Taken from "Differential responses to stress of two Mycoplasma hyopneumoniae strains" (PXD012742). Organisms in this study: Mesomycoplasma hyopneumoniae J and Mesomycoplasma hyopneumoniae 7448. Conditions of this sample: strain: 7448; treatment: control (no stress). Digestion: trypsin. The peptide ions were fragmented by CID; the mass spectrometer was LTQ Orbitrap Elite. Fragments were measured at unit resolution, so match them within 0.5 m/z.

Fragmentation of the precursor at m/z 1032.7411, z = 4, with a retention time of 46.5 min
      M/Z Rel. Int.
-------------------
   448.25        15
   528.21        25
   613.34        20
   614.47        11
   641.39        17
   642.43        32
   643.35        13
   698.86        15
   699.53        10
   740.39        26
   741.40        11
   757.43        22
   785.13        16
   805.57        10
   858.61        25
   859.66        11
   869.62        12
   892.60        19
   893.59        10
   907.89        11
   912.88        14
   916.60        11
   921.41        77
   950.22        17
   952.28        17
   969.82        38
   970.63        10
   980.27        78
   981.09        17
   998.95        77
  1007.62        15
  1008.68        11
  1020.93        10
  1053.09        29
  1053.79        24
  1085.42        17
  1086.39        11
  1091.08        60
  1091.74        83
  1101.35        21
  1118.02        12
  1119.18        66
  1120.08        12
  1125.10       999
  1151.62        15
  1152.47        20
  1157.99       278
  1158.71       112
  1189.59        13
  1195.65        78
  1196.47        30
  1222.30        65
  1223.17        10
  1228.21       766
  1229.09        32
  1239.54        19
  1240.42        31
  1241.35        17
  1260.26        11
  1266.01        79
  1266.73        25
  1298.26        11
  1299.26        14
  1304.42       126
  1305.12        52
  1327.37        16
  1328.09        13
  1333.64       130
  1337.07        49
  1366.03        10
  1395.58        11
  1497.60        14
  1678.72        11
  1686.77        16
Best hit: MSDNPLVTNYSGNEKYNEIGSVFGDFNKDSYPGLVEK [very strong]
Elemental formula: C182H271N45O63S; Theoretical neutral mass: 4126.9106 Da; Error: +6.0 ppm; Intensity explained: 14%; Backbone bonds with an ion: 6 of 36; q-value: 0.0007; Species: Mesomycoplasma hyopneumoniae; Stretches of unproven order: M1-V7, Y10-N17, E18-I19, G20-Y31, P32-K37
Fragment annotation:
- 642.43: y6
- 643.35: y6 M+1
- 740.39: b7-NH3
- 741.40: b7-NH3 M+1
- 757.43: b7
- 980.27: y18(2+)
- 1053.09: y28(3+)
- 1091.08: y29(3+)
- 1101.35: y20(2+)
- 1157.99: y21(2+) or b21(2+)